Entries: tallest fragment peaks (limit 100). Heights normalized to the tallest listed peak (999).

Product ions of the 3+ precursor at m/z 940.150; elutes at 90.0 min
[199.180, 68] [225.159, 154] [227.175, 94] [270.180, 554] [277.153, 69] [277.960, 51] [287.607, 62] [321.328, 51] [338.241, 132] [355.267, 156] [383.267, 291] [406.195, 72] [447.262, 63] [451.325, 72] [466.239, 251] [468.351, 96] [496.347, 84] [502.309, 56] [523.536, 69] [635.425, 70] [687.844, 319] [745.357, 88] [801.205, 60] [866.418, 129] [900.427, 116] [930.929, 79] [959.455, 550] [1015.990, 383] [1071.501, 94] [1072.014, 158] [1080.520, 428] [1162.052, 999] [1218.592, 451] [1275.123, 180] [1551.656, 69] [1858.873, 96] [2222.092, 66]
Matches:
1. LGVLLYEIGELEDLFVDRYDQYR 99%
Elemental formula: C130H196N30O40
Intensity explained: 84%
Protein: Sphingolipid long chain base-responsive protein PIL1 (ASPBRDRAFT_673367, A0A1L9UMG1)
Observed mass: 2817.428 Da
Ions assigned: y18^2+ 1162.05 | b3 270.18 | y15^2+ 959.46 | y19^2+ 1218.59 | y17^2+ 1080.52 | y16^2+ 1015.99 | y10^2+ 687.84 | b4 383.27 | y3 466.24 | y20^2+ 1275.12 | y17-NH3^2+ 1072.01 | a4 355.27 | y13^2+ 866.42 | y6 900.43 | a5 468.35 | y17-H2O^2+ 1071.50 | internal LL 227.18 | y11^2+ 745.36 | b5 496.35 | y14^2+ 930.93 | internal LYE 406.20 | internal LY 277.15 | internal LL-CO 199.18

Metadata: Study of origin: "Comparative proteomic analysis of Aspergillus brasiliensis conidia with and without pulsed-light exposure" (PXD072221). Origin (species): Aspergillus brasiliensis CBS 101740. The proteins underwent trypsin digestion. What were the spectra measured on? Q Exactive HF.